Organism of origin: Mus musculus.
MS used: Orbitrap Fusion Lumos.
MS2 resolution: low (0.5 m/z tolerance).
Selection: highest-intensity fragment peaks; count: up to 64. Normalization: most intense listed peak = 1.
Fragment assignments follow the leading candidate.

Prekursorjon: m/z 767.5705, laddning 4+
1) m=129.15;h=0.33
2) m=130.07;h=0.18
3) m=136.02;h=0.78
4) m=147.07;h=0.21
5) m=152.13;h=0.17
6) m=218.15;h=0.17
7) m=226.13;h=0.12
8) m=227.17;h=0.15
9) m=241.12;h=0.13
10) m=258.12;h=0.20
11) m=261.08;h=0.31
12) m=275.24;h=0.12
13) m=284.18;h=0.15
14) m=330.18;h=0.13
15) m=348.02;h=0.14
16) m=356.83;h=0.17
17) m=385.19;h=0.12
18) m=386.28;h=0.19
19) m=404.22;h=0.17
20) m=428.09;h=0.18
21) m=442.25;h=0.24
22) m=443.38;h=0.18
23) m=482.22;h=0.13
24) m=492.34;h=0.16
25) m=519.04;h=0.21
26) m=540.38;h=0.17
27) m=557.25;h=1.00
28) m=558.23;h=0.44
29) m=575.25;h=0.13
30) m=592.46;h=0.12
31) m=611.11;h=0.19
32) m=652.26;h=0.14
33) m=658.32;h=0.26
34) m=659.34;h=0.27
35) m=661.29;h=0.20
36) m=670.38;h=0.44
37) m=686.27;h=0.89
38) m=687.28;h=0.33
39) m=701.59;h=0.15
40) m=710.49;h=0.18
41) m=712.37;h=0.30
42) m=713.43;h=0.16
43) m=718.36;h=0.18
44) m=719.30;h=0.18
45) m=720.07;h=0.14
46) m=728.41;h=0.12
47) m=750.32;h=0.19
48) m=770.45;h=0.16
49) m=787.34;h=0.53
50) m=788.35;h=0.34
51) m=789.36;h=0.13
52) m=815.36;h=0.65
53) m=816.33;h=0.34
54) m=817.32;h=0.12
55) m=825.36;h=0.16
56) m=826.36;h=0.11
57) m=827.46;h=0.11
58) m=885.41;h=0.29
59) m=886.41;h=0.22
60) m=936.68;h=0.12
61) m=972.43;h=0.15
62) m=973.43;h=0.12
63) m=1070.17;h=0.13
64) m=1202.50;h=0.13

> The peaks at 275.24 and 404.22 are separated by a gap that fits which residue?
Peak-to-peak difference 128.98; matches glutamate (E), residue mass 129.04.

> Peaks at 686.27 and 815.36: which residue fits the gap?
They sit 129.09 apart, and that matches glutamate (E) (residue mass 129.04).

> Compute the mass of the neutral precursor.
Applying (m/z − 1.00728) × 4 yields 3066.253 Da.

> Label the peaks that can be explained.
129.15 [a1 or y1-H2O], 136.02 [immonium Y], 147.07 [y1], 258.12 [y2-NH3], 275.24 [y2], 330.18 [y6-H3PO4^2+], 385.19 [b5], 404.22 [y3], 442.25 [b6], 492.34 [y8^2+], 557.25 [b7], 558.23 [b7 iso1], 658.32 [a8], 659.34 [y6-H3PO4], 686.27 [b8], 687.28 [b8 iso1], 787.34 [a9], 815.36 [b9], 816.33 [b9 iso1], 885.41 [y8-H3PO4], 972.43 [y9-H3PO4], 973.43 [y9-H3PO4 iso1], 1202.50 [y11-H3PO4]

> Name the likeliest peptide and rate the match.
RGGGGGDEEPGEYQHIQTESPES[Phospho]ADEQK
Confidence: high, 98%

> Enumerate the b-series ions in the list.
b5, b6, b7, b8 and b9.

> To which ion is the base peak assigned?
m/z 557.25 represents b7, namely the first 7 residues (RGGGGGD), charge 1+.

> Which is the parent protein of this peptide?
A-kinase anchor protein 12 (Akap12, Q9WTQ5), residues 521 to 548.

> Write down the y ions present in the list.
y1, y2, y3 and y8.